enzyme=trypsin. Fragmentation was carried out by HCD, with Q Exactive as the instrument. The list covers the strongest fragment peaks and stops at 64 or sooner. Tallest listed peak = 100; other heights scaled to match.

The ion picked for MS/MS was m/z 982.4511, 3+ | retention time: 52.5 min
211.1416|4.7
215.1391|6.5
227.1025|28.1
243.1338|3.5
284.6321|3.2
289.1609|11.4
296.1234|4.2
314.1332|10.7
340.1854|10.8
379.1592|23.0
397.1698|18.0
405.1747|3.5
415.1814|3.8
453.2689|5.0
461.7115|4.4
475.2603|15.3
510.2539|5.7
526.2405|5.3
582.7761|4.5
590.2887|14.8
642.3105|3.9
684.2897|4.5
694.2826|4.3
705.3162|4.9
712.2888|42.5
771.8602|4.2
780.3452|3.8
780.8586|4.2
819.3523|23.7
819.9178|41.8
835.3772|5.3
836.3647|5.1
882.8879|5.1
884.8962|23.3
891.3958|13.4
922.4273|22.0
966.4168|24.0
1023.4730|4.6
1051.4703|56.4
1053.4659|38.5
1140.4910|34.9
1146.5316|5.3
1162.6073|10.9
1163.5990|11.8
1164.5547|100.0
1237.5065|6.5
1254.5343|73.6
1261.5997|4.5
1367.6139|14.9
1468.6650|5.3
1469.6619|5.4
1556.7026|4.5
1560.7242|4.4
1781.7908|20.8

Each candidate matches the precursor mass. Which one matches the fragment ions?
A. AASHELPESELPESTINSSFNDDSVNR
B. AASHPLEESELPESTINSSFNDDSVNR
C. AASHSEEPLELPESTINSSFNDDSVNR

Answer: C
Matched ions (b and y): 20 for A, 20 for B and 22 for C.

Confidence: 0.99
Fragment matches: 289.1609 (y2), 475.2603 (y4), 590.2887 (y5), 705.3162 (y6), 819.3523 (y7), 966.4168 (y8), 1053.4659 (y9), 1140.4910 (y10), 1254.5343 (y11), 1367.6139 (y12), 1468.6650 (y13), 1781.7908 (y16), 891.3958 (y16 2+), 712.2888 (b7), 405.1747 (b8 2+), 922.4273 (b9), 461.7115 (b9 2+), 1051.4703 (b10), 526.2405 (b10 2+), 1164.5547 (b11), 582.7761 (b11 2+), 1261.5997 (b12), 1237.5065 (y11-NH3), 882.8879 (y16-NH3 2+), 694.2826 (b7-H2O), 1146.5316 (b11-H2O), 1560.7242 (b15-H2O), 780.8586 (b15-H2O 2+), 684.2897 (a7), 1023.4730 (a10), 215.1391 (int TI), 227.1025 (int EP), 243.1338 (int LE), 296.1234 (int PES-H2O), 314.1332 (int PES), 340.1854 (int EPL), 415.1814 (int PEST), 453.2689 (int PLEL), 642.3105 (int PESTIN), 1469.6619 (y13 13C)